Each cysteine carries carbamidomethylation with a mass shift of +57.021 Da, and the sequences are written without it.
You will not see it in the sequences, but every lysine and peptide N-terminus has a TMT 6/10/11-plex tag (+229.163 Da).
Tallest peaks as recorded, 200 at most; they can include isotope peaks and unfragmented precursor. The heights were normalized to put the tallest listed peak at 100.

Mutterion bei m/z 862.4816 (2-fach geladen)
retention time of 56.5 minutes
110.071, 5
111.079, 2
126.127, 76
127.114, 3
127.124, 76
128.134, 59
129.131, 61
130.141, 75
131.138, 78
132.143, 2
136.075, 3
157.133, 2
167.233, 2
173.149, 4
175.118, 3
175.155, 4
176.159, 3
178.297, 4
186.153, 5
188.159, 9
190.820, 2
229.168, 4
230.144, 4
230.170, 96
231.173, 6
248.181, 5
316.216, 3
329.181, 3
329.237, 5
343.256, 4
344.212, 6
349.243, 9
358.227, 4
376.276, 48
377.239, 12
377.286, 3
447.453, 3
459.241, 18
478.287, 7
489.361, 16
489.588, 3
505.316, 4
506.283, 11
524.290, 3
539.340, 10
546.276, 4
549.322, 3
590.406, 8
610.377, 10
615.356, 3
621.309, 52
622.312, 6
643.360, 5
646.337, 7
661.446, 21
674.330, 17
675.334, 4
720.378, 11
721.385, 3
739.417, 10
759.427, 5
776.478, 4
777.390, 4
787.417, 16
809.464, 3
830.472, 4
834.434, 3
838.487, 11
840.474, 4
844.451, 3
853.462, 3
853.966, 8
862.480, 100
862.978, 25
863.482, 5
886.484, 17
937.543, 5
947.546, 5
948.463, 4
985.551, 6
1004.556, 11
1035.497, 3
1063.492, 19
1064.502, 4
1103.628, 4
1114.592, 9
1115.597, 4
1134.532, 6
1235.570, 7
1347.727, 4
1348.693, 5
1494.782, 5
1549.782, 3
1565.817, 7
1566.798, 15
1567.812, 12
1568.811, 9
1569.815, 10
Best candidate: NDSQLVVEAYK (prob. 0.99)
Modified residues: only the fixed ones; Elemental formula: C71[13C]8H128N16[15N]2O24; Calculated monoisotopic mass: 1722.9558 Da; Precursor mass error: -4.1 ppm; Protein: Formin-binding protein 1 (Fnbp1, Q80TY0); Species: Mus musculus; Neutral mass: 1722.949 Da; Stretches of unproven order: none
Explained peaks: y1 +K = 376.276, y2 +Y = 539.340, y3 +A = 610.377, y4 +E = 739.417, y5 +V = 838.487, b1 +N = 344.212, b2 +D = 459.241, b3 +S = 546.276, b4 +Q = 674.330, b5 +L = 787.417, b6 +V = 886.484, b7 +V = 985.551, b8 +E = 1114.592, b10 +AY = 1348.693, a1 = 316.216, a4 = 646.337, precursor-NH3 2+ = 853.966, precursor 2+ = 862.480, int(SQL) = 329.181, immonium Y = 136.075, intact tag = 230.170, reporter ion = 126.127, reporter ion = 127.124, reporter ion = 128.134, reporter ion = 129.131, reporter ion = 130.141, reporter ion = 131.138, reporter ion iso1 = 132.143, intact tag iso1 = 231.173, b4 iso1 = 675.334, precursor 2+ iso1 = 862.978, precursor 2+ iso2 = 863.482, b8 iso1 = 1115.597
Looks chimeric with: FEDVGGNDATLK/2 at m/z 862.47, with y2 = 489.361, b2 = 506.283, y3 = 590.406, b3 = 621.309, y4 = 661.446, b4 = 720.378, b7 = 948.463, y8 = 1004.556, b8 = 1063.492, y9 = 1103.628, b9 = 1134.532, b10 = 1235.570

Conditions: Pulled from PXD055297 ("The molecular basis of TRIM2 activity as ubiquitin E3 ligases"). Species listed for the study: Homo sapiens and Mus musculus. Sample conditions: method: TMT isobaric labelling, high pH reversed-phase fractionation, nanoLC-MS/MS DDA; fraction: fraction 10. Proteolytic enzyme: trypsin. Fragmentation: HCD.